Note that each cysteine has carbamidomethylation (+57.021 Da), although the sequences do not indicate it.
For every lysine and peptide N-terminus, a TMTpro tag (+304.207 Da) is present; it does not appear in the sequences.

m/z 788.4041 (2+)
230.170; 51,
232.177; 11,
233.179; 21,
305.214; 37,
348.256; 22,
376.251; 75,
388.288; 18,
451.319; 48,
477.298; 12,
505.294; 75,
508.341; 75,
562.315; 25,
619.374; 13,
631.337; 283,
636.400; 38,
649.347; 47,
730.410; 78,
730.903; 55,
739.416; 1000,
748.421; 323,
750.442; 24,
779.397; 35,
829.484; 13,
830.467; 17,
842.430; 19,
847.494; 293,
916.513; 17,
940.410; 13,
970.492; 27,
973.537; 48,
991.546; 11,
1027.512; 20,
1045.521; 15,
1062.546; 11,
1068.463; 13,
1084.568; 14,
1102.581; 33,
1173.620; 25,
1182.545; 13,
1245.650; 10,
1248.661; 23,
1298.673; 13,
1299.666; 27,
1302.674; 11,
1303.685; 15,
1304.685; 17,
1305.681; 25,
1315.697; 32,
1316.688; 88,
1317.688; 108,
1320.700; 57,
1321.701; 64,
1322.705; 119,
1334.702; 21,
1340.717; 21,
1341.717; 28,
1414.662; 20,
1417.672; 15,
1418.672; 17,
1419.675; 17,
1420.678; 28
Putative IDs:
  AEGS(+79.97)PNQGK 0.99
Molecular formula: C51[13C]14H109N14[15N]4O24P; Precursor mass error: -0.9 ppm; Intensity explained: 61%; Cleavages seen: 8 of 8; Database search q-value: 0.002; Protein: Ribosome-binding protein 1 (RRBP1, Q9P2E9); Protein's organism: Homo sapiens; Measured neutral mass: 1574.794 Da
Ion assignments:
230.170; 51 ?,
232.177; 11 ?,
233.179; 21 ?,
305.214; 37 whole tag,
348.256; 22 a_1,
376.251; 75 b_1,
388.288; 18 ?,
451.319; 48 y_1,
477.298; 12 a_2,
505.294; 75 b_2,
508.341; 75 y_2,
562.315; 25 b_3,
619.374; 13 y_3-NH3,
631.337; 283 b_4-H3PO4,
636.400; 38 y_3,
649.347; 47 ?,
730.410; 78 ?,
730.903; 55 ?,
739.416; 1000 p-H3PO4(2+),
748.421; 323 ?,
750.442; 24 y_4,
779.397; 35 p-H2O(2+),
829.484; 13 ?,
830.467; 17 y_5-NH3,
842.430; 19 b_6-H3PO4,
847.494; 293 y_5,
916.513; 17 y_6-H3PO4,
940.410; 13 b_6,
970.492; 27 b_7-H3PO4,
973.537; 48 y_7-H3PO4,
991.546; 11 ?,
1027.512; 20 b_8-H3PO4,
1045.521; 15 ?,
1062.546; 11 ?,
1068.463; 13 b_7,
1084.568; 14 ?,
1102.581; 33 y_8-H3PO4,
1173.620; 25 ?,
1182.545; 13 y_8-H2O,
1245.650; 10 ?,
1248.661; 23 ?,
1298.673; 13 ?,
1299.666; 27 ?,
1302.674; 11 ?,
1303.685; 15 ?,
1304.685; 17 ?,
1305.681; 25 ?,
1315.697; 32 ?,
1316.688; 88 ?,
1317.688; 108 ?,
1320.700; 57 ?,
1321.701; 64 ?,
1322.705; 119 ?,
1334.702; 21 ?,
1340.717; 21 ?,
1341.717; 28 ?,
1414.662; 20 ?,
1417.672; 15 ?,
1418.672; 17 ?,
1419.675; 17 ?,
1420.678; 28 ?

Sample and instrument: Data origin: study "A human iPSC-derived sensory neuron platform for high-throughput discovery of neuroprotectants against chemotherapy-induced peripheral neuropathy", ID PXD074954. The sample is from Homo sapiens. Sample details: run type: fraction series; extract: Fe-NTA phosphopeptide enrichment; fraction: 3. Proteolysis was carried out with trypsin. How were the spectra acquired? On Orbitrap Ascend, using HCD.